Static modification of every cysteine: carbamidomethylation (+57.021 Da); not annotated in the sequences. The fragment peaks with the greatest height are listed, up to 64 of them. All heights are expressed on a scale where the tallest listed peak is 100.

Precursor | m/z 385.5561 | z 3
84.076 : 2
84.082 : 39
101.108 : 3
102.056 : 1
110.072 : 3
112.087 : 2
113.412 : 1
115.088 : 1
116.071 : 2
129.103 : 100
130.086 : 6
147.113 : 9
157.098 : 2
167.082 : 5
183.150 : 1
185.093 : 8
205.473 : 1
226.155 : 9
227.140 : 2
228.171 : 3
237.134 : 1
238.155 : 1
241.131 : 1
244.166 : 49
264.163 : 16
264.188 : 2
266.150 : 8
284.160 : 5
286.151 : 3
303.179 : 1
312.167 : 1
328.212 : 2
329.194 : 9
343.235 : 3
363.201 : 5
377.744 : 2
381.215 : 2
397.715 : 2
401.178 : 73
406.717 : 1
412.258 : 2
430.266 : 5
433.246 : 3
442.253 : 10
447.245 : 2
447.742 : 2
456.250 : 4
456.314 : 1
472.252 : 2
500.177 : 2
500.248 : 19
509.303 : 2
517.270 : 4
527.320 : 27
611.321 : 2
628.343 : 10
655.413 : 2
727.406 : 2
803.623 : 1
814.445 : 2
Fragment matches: 147.113 [y_1] | 244.166 [y_2] | 343.235 [y_3] | 430.266 [y_4] | 527.320 [y_5] | 264.163 [y_5++] | 655.413 [y_6] | 328.212 [y_6++] | 377.744 [y_7++] | 286.151 [b_2] | 401.178 [b_3] | 500.248 [b_4] | 628.343 [b_5] | 363.201 [b_6++] | 406.717 [b_7++] | 456.250 [b_8++] | 129.103 [y_1-H2O] | 130.086 [y_1-NH3] | 226.155 [y_2-H2O] | 227.140 [y_2-NH3] | 412.258 [y_4-H2O] | 611.321 [b_5-NH3] | 397.715 [b_7-H2O++] | 447.245 [b_8-H2O++] | 447.742 [b_8-NH3++] | 472.252 [a_4] | 157.098 [int. PS-CO] | 167.082 [int. PS-H2O] | 185.093 [int. PS] | 228.171 [int. VK] | 266.150 [int. PSV-H2O] | 284.160 [int. PSV] | 381.215 [int. PSVP] | 84.082 [imm K-NH3] | 101.108 [imm K] | 102.056 [imm E] | 112.087 [imm R-NH3]
Matches:
1. REDVKPSVPK [very high, 99%]
Chemical formula: C50H87N15O16
Precursor error: +0.8 ppm
Matched intensity: 89%
Bonds covered: 8 of 9

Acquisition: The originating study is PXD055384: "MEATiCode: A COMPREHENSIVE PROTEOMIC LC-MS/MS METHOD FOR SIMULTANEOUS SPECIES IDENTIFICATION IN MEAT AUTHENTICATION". Conditions of this sample: extract: ammonium bicarbonate protein extract, tryptic digest. The sample was digested using trypsin. Data were collected with HCD fragmentation on Q Exactive.